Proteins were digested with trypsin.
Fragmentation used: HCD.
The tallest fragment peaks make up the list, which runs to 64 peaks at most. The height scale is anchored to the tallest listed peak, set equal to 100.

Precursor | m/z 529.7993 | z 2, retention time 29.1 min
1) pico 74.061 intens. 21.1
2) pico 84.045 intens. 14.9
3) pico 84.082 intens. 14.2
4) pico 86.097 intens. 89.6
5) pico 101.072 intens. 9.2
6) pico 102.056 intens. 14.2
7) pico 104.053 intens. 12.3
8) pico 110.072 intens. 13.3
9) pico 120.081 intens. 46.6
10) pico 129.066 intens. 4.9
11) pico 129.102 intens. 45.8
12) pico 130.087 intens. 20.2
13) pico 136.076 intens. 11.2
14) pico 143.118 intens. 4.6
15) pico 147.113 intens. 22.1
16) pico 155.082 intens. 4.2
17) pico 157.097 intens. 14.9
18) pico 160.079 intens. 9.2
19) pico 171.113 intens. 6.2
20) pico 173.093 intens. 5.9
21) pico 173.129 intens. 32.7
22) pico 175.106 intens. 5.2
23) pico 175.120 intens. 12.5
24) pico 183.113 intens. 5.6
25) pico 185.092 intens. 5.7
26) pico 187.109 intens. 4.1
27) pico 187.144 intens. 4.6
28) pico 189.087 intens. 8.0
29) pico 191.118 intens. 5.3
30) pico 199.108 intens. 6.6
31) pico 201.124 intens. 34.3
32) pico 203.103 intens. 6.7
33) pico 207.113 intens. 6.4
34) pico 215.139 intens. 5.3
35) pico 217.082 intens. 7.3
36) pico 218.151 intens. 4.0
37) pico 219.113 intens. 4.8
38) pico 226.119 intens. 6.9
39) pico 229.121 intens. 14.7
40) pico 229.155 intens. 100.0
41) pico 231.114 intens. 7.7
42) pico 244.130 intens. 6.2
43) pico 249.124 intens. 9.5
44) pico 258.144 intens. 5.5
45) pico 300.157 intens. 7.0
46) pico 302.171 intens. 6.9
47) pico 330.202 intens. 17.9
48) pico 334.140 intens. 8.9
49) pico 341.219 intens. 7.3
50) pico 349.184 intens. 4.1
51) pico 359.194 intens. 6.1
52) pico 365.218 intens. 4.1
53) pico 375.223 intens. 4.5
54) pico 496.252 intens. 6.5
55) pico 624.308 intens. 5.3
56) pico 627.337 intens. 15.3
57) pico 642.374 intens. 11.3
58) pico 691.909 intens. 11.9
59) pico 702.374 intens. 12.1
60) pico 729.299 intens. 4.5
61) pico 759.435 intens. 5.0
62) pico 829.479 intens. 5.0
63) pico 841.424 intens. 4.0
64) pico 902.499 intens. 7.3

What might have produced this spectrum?
1. GVSIGNGVIDK	99%

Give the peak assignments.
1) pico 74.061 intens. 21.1 [unassigned]
2) pico 84.045 intens. 14.9 [unassigned]
3) pico 84.082 intens. 14.2 [imm K-NH3]
4) pico 86.097 intens. 89.6 [imm L/I]
5) pico 101.072 intens. 9.2 [unassigned]
6) pico 102.056 intens. 14.2 [unassigned]
7) pico 104.053 intens. 12.3 [unassigned]
8) pico 110.072 intens. 13.3 [unassigned]
9) pico 120.081 intens. 46.6 [unassigned]
10) pico 129.066 intens. 4.9 [unassigned]
11) pico 129.102 intens. 45.8 [a2]
12) pico 130.087 intens. 20.2 [y1-NH3]
13) pico 136.076 intens. 11.2 [unassigned]
14) pico 143.118 intens. 4.6 [unassigned]
15) pico 147.113 intens. 22.1 [y1]
16) pico 155.082 intens. 4.2 [unassigned]
17) pico 157.097 intens. 14.9 [b2]
18) pico 160.079 intens. 9.2 [unassigned]
19) pico 171.113 intens. 6.2 [unassigned]
20) pico 173.093 intens. 5.9 [unassigned]
21) pico 173.129 intens. 32.7 [unassigned]
22) pico 175.106 intens. 5.2 [unassigned]
23) pico 175.120 intens. 12.5 [unassigned]
24) pico 183.113 intens. 5.6 [unassigned]
25) pico 185.092 intens. 5.7 [unassigned]
26) pico 187.109 intens. 4.1 [unassigned]
27) pico 187.144 intens. 4.6 [unassigned]
28) pico 189.087 intens. 8.0 [unassigned]
29) pico 191.118 intens. 5.3 [unassigned]
30) pico 199.108 intens. 6.6 [unassigned]
31) pico 201.124 intens. 34.3 [unassigned]
32) pico 203.103 intens. 6.7 [unassigned]
33) pico 207.113 intens. 6.4 [unassigned]
34) pico 215.139 intens. 5.3 [unassigned]
35) pico 217.082 intens. 7.3 [unassigned]
36) pico 218.151 intens. 4.0 [unassigned]
37) pico 219.113 intens. 4.8 [unassigned]
38) pico 226.119 intens. 6.9 [b3-H2O]
39) pico 229.121 intens. 14.7 [unassigned]
40) pico 229.155 intens. 100.0 [unassigned]
41) pico 231.114 intens. 7.7 [unassigned]
42) pico 244.130 intens. 6.2 [b3]
43) pico 249.124 intens. 9.5 [unassigned]
44) pico 258.144 intens. 5.5 [SIG internal]
45) pico 300.157 intens. 7.0 [unassigned]
46) pico 302.171 intens. 6.9 [unassigned]
47) pico 330.202 intens. 17.9 [unassigned]
48) pico 334.140 intens. 8.9 [unassigned]
49) pico 341.219 intens. 7.3 [unassigned]
50) pico 349.184 intens. 4.1 [unassigned]
51) pico 359.194 intens. 6.1 [unassigned]
52) pico 365.218 intens. 4.1 [unassigned]
53) pico 375.223 intens. 4.5 [y3]
54) pico 496.252 intens. 6.5 [unassigned]
55) pico 624.308 intens. 5.3 [unassigned]
56) pico 627.337 intens. 15.3 [y6-H2O]
57) pico 642.374 intens. 11.3 [unassigned]
58) pico 691.909 intens. 11.9 [unassigned]
59) pico 702.374 intens. 12.1 [y7]
60) pico 729.299 intens. 4.5 [unassigned]
61) pico 759.435 intens. 5.0 [unassigned]
62) pico 829.479 intens. 5.0 [unassigned]
63) pico 841.424 intens. 4.0 [unassigned]
64) pico 902.499 intens. 7.3 [y9]